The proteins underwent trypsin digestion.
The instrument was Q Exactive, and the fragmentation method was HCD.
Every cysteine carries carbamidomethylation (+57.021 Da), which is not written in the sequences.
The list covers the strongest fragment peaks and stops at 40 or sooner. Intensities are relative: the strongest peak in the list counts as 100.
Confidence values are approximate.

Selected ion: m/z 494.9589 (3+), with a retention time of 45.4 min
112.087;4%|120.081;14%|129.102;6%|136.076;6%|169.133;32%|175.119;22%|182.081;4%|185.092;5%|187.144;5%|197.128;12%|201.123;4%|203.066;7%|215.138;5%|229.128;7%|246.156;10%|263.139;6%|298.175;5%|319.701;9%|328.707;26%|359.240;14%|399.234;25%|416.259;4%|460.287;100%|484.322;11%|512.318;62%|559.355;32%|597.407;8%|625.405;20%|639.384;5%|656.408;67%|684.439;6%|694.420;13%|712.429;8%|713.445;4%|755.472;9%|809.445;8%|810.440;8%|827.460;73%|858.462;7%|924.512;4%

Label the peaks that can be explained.
y1+ 175.119; y2+ 246.156; y3+ 359.240; y4+ 460.287; y5+ 559.355; y6+ 656.408; y6++ 328.707; y8+ 858.462; b3+ 399.234; b4+ 512.318; b5+ 625.405; b6+ 712.429; b7+ 827.460; b8+ 924.512; y2-NH3+ 229.128; y6-NH3+ 639.384; y6-H2O++ 319.701; b6-H2O+ 694.420; b7-H2O+ 809.445; b7-NH3+ 810.440; a4+ 484.322; a5+ 597.407; a6+ 684.439; int. PV-CO 169.133; int. TL-CO 187.144; int. PV 197.128; int. LS 201.123; int. SD 203.066; int. TL 215.138; int. PVT 298.175; imm. R-NH3 112.087

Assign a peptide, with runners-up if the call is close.
RLELLSDPVTLAR
Assignment confidence: 99%

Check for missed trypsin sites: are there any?
The sequence shows 1: after R1.

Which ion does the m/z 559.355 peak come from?
m/z 559.355: y5+, the last 5 residues (VTLAR), charge 1+.